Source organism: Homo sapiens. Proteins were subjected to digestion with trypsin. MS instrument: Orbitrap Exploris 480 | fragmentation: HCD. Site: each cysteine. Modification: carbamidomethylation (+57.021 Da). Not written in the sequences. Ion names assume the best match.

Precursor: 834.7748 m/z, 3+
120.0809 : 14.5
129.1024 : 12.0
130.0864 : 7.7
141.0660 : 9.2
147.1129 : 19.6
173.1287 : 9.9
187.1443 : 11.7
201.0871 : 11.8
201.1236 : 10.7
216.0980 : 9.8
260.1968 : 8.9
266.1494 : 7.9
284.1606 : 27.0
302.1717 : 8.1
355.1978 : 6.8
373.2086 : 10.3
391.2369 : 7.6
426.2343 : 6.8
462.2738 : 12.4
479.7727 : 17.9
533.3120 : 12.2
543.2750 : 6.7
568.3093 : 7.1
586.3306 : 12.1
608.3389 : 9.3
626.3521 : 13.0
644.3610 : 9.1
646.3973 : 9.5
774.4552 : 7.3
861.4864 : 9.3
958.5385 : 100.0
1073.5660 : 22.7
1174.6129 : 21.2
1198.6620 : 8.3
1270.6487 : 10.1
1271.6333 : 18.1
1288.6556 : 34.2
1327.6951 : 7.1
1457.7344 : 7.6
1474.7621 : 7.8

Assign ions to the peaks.
129.10 -> y(1)-H2O; 130.09 -> y(1)-NH3; 147.11 -> y(1); 173.13 -> a(2); 201.09 -> internal AE; 201.12 -> b(2); 216.10 -> internal NT; 260.20 -> y(2); 284.16 -> b(3)-H2O; 302.17 -> b(3); 373.21 -> internal STIA; 391.24 -> y(3); 426.23 -> internal PSQL; 462.27 -> y(4); 479.77 -> y(9)++; 533.31 -> y(5); 568.31 -> internal PSQLAA; 626.35 -> b(7)-H2O; 644.36 -> b(7); 646.40 -> y(6); 774.46 -> y(7); 861.49 -> y(8); 958.54 -> y(9); 1073.57 -> y(10); 1174.61 -> y(11); 1270.65 -> y(12)-H2O; 1271.63 -> y(12)-NH3; 1288.66 -> y(12); 1457.73 -> y(14)-NH3; 1474.76 -> y(14)

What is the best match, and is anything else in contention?
#1 ISTIASAIAEASVNTDPSQLAAMIK: fairly confident, 95%

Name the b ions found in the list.
b2, b3 and b7.